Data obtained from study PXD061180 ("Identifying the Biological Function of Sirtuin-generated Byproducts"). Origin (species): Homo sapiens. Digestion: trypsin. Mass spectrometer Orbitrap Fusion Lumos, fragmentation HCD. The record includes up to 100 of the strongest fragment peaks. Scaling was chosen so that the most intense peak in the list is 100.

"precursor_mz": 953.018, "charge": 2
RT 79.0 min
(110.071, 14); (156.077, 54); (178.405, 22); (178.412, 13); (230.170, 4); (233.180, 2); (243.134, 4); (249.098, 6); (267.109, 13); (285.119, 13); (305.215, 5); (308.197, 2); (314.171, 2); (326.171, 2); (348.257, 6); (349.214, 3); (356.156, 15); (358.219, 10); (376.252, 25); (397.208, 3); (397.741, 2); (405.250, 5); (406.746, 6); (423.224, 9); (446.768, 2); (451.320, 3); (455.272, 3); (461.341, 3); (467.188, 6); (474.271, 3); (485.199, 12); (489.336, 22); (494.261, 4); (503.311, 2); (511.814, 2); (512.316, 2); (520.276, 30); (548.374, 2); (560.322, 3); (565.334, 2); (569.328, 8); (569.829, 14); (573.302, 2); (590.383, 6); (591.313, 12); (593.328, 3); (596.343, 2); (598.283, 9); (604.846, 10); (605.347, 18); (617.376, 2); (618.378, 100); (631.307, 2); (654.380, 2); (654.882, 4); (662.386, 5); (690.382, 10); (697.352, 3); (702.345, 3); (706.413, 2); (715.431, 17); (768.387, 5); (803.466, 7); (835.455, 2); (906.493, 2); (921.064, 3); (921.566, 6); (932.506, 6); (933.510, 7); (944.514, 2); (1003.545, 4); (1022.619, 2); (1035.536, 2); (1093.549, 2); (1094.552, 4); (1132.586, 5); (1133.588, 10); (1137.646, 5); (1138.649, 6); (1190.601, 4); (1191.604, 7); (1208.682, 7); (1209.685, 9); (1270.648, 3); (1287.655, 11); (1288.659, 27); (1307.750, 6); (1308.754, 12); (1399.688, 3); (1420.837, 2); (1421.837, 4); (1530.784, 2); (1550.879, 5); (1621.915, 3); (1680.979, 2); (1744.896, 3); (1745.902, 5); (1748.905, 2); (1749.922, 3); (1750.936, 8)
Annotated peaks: 110.071 = immonium H | 156.077 = y1 | 243.134 = int(IE) | 267.109 = y2-H2O | 285.119 = y2 | 305.215 = cleaved tag | 308.197 = int(PPL) | 314.171 = int(IEA) | 326.171 = int(PLD) | 348.257 = a1 | 356.156 = y3 | 376.252 = b1 | 397.208 = int(PLDA) | 405.250 = int(PPPL) | 423.224 = int(PPLD) | 461.341 = a2 | 467.188 = y4-H2O | 485.199 = y4 | 489.336 = b2 | 494.261 = int(PPLDA) | 520.276 = int(PPPLD) | 590.383 = a3 | 591.313 = int(PPPLDA) | 593.328 = int(PPLDAV) | 598.283 = y5 | 618.378 = b3 | 697.352 = y6 | 715.431 = b4 | 768.387 = y7 | 1022.619 = b7 | 1093.549 = y10 | 1137.646 = b8 | 1138.649 = b8 isotope | 1190.601 = y11 | 1208.682 = b9 | 1209.685 = b9 isotope | 1287.655 = y12 | 1307.750 = b10 | 1420.837 = b11
Candidate: (+304.21)-AIEPPPLDAVIEAEH
Posterior probability: 99%
PTMs: a TMTpro tag on the N-terminus
Chemical formula: C80[13C]7H138N18[15N]2O27
Theoretical neutral mass: 1904.0216 Da
Bonds covered: 13 of 14
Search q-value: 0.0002
Protein's organism: Homo sapiens
Precursor neutral mass: 1904.021 Da
Residues the ladder does not order: P6-L7